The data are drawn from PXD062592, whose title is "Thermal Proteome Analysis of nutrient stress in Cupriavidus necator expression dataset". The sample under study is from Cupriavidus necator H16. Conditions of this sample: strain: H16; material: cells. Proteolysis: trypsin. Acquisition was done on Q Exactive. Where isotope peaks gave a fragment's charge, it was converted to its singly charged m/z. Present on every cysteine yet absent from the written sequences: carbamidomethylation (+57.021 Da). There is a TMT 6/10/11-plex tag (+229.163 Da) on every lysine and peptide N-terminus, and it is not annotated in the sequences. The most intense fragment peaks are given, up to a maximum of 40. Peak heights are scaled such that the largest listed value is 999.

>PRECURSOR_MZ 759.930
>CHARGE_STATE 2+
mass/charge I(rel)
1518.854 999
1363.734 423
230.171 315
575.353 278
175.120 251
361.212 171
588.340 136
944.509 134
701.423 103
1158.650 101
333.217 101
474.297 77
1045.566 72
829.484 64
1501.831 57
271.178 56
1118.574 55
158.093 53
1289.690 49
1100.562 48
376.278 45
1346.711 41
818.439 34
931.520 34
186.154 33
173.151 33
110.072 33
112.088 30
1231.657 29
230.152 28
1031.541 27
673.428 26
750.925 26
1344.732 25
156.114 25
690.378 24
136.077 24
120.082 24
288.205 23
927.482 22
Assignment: MLNLQDSSLLR
Estimated probability: 0.99
PTMs: only the fixed ones | Chemical formula: C62[13C]4H116N17[15N]O20S | Calculated monoisotopic mass: 1517.8439 Da | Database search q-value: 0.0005 | Protein: NADP-dependent succinate-semialdehyde dehydrogenase I (gabD3, Q0K100) | Organism: Cupriavidus necator | Residues the ladder does not order: none
Fragment matches: 112.088 is Imm-R-NH3, 158.093 is y1-NH3, 175.120 is y1, 230.171 is intact tag, 271.178 is y2-NH3, 288.205 is y2, 333.217 is a1, 361.212 is b1, 474.297 is b2, 575.353 is y5, 588.340 is b3, 673.428 is a4, 690.378 is y6, 701.423 is b4, 750.925 is precursor-H2O²⁺, 818.439 is y7, 829.484 is b5, 927.482 is b6-NH3, 931.520 is y8, 944.509 is b6, 1031.541 is b7, 1045.566 is y9, 1100.562 is b8-H2O, 1118.574 is b8, 1158.650 is y10, 1231.657 is b9, 1344.732 is b10, 1518.854 is precursor